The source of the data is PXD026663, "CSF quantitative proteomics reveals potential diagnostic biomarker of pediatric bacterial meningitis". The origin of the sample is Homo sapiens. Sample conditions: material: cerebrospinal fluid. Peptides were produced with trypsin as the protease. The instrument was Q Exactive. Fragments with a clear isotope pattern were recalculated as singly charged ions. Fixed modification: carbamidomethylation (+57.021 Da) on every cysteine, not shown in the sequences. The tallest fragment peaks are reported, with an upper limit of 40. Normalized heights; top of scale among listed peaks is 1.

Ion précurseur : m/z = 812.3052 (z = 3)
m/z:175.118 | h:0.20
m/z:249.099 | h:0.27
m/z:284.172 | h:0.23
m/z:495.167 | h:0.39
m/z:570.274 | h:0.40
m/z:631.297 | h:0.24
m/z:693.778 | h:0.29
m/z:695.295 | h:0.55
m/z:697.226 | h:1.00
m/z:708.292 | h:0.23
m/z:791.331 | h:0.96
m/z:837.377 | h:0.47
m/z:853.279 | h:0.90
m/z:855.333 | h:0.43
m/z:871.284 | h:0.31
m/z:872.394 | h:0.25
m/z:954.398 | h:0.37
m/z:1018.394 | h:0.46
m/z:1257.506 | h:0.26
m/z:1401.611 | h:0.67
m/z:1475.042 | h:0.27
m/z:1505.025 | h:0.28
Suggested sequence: [Gln->pyro-Glu]-QHMDSDSSPSSSSTYCNQM[Oxidation]MR, tentative / [Gln->pyro-Glu]-QHMDSDSSPSSSSTYCNQMM[Oxidation]R, tentative
Too few site-determining ions to place the modification firmly.
From protein: Ribonuclease pancreatic (RNASE1, P07998); Location: 39-59; Species: Homo sapiens; Neutral mass: 2433.894 Da
Marked peaks (best match): y1 +R = 175.118; y5 = 695.295; y6 +C = 855.333; y7 +Y = 1018.394; b2 +[Gln->pyro-Glu]-QH = 249.099; b4 +MD = 495.167; b6 +SD = 697.226; b8 +SS = 871.284; y5-CH4SO = 631.297; y6-CH4SO = 791.331; y7-CH4SO = 954.398; b8-H2O = 853.279